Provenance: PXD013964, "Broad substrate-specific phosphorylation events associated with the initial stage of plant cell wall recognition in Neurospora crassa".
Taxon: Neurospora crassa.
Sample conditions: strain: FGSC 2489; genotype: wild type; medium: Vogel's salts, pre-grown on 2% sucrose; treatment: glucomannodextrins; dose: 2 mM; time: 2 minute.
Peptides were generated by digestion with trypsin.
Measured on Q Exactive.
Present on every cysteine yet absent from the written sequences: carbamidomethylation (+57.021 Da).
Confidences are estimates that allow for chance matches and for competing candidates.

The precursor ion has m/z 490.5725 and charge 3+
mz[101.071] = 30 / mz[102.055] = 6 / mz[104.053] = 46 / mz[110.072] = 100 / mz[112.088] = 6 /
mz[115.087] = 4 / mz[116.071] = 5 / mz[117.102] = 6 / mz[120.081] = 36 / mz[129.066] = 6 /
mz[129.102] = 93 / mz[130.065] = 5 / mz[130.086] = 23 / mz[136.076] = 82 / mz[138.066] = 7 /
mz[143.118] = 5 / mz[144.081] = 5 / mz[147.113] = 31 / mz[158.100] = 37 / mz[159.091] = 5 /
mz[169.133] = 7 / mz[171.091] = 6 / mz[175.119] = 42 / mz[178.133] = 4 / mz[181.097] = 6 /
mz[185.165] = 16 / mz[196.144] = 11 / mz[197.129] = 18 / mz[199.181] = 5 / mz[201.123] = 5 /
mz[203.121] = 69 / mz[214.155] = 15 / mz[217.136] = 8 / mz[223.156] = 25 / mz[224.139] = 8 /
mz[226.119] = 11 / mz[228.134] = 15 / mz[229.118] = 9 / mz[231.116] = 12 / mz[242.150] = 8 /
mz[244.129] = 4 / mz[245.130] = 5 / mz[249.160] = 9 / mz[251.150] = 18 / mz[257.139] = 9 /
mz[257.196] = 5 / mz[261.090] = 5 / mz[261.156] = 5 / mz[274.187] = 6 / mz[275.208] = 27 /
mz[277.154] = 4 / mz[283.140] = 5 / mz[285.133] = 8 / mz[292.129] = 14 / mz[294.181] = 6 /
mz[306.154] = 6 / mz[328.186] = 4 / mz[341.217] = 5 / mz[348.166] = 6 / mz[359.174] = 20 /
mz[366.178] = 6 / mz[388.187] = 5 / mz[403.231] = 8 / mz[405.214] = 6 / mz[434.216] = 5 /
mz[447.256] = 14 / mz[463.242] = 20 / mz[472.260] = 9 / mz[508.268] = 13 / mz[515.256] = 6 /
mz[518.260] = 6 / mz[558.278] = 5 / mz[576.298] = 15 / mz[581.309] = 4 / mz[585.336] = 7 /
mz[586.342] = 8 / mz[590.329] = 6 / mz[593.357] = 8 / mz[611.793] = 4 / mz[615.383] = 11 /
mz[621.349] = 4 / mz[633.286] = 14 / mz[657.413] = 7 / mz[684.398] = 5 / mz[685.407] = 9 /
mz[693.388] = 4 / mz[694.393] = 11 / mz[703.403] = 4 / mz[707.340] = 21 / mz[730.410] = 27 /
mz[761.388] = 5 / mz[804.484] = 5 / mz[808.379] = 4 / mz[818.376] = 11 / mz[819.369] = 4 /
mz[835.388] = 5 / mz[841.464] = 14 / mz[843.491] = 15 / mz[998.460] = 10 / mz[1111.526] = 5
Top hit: MVQLYQMEGDKK [90%]
PTMs: none; Molecular formula: C63H104N16O20S2; Theoretical neutral mass: 1468.7054 Da; Precursor mass error: -6.6 ppm; Cleavages seen: 9 of 11; Species: Neurospora crassa; Order not fixed by the main ion series: M1-V2, G9-D10
Fragment ions:
147.113,y1
275.208,y2
447.256,y4
576.298,y5
707.340,y6
835.388,y7
998.460,y8
231.116,b2
359.174,b3
472.260,b4
129.102,y1-H2O
130.086,y1-NH3
257.196,y2-H2O
818.376,y7-NH3
611.793,y10-NH3++
203.121,a2
341.217,VQL internal
405.214,QLY internal
101.071,imm Q
102.055,imm E
104.053,imm M
136.076,imm Y